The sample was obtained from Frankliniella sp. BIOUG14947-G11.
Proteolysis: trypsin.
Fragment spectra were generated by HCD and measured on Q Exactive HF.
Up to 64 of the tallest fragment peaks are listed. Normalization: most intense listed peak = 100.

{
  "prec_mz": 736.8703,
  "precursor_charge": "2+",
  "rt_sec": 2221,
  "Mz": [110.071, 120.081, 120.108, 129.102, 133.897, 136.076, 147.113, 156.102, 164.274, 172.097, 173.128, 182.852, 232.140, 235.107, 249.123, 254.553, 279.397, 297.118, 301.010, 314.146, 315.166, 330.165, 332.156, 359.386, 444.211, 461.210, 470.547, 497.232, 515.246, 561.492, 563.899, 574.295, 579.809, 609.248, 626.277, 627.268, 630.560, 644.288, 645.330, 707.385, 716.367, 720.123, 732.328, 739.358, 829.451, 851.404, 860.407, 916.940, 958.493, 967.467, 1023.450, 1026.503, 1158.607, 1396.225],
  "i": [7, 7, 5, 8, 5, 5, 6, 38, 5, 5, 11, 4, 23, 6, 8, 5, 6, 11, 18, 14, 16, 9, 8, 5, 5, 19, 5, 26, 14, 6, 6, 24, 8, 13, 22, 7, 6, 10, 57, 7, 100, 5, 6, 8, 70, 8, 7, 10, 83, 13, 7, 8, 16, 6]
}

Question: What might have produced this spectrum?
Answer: EANK[Lactyl]EIAALNDGR
Probability: 0.90
Also possible: nothing close

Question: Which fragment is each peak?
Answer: 232.140: y2, 461.210: y4, 574.295: y5, 645.330: y6, 716.367: y7, 829.451: y8, 958.493: y9, 1158.607: y10, 579.809: y10^2, 515.246: b4, 644.288: b5, 297.118: b3-H2O, 497.232: b4-H2O, 626.277: b5-H2O, 739.358: b6-H2O, 315.166: int NK[Lactyl], 330.165: int K[Lactyl]E, 444.211: int NK[Lactyl]E

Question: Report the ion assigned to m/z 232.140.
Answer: The signal at m/z 232.140 is annotated y2: the last 2 residues (GR), charge 1+.

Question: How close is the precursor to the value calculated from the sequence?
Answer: Using the theoretical m/z of 736.8706, one obtains an error of -0.4 ppm.